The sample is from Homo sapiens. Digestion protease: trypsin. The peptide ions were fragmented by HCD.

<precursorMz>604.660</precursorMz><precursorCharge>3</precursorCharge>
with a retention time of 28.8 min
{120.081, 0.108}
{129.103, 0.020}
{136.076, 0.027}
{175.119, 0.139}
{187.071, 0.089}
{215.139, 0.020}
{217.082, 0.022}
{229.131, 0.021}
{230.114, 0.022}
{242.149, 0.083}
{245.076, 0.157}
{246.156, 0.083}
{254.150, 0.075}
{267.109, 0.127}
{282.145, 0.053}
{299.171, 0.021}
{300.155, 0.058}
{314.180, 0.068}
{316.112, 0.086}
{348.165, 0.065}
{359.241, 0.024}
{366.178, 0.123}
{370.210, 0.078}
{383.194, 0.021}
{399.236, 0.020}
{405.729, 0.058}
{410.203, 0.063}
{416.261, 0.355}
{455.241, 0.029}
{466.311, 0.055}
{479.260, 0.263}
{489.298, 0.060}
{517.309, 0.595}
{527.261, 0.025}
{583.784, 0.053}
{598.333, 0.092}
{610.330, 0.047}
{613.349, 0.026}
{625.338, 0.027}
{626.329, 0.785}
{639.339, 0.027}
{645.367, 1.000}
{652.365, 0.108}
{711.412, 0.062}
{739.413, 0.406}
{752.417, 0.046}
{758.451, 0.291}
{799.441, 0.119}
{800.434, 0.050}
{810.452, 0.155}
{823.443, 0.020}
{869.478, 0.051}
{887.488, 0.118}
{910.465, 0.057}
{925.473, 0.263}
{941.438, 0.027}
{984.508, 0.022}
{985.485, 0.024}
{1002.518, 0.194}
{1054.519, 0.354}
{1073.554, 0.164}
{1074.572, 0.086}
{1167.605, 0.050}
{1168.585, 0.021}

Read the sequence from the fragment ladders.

Precursor neutral mass is 1810.958 Da (m/z 604.660, charge state 3+).

y series | from C-terminus | start H2O + H+ (19.018):
y1 175.119: +156.101 = R
y2 246.156: +71.037 = A
y3 359.241: +113.085 = L/I
y4 416.261: +57.020 = G
y5 517.309: +101.048 = T
y6 645.367: +128.058 = Q
y7 758.451: +113.084 = L/I
y8 887.488: +129.037 = E
y9 1002.518: +115.030 = D
y10 1073.554: +71.036 = A
The last y ion falls 738.41 short of MH+, which corresponds to an unresolved gap

b series, N-terminal end first, starting from the mass of a proton (1.007):
b2 267.109: +266.102 = a gap, perhaps E + H
b3 366.178: +99.069 = V
b4 479.260: +113.082 = L/I
b5 626.329: +147.069 = F
b6 739.413: +113.084 = L/I
b7 810.452: +71.039 = A
b8 925.473: +115.021 = D
b9 1054.519: +129.046 = E
b10 1167.605: +113.086 = L/I

Combined: (266.102 Da)VLFLADELQTGLAR. These steps give only the mass of each gap. Any L could be I.

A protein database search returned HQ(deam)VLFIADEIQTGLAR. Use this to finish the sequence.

- HQ(deam): calculated 266.102, observed 266.102
Calculated mass 1810.958 Da; observed 1810.958 Da.

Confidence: 0.99
Matched peaks: y1 = 175.12 | y2 = 246.16 | y3 = 359.24 | y4 = 416.26 | y5 = 517.31 | y6 = 645.37 | y7 = 758.45 | y8 = 887.49 | y9 = 1002.52 | y10 = 1073.55 | b2 = 267.11 | b3 = 366.18 | b4 = 479.26 | b5 = 626.33 | b6 = 739.41 | b6++ = 370.21 | b7 = 810.45 | b7++ = 405.73 | b8 = 925.47 | b9 = 1054.52 | b10 = 1167.61 | y2-NH3 = 229.13 | y4-NH3 = 399.24 | y6-H2O++ = 314.18 | y8-H2O = 869.48 | y9-H2O = 984.51 | y9-NH3 = 985.49 | b3-H2O = 348.17 | a5 = 598.33 | AD internal = 187.07 | DE-CO internal = 217.08 | QT internal = 230.11 | IQ internal = 242.15 | DE internal = 245.08 | IAD internal = 300.16 | ADE internal = 316.11 | imm(F) = 120.08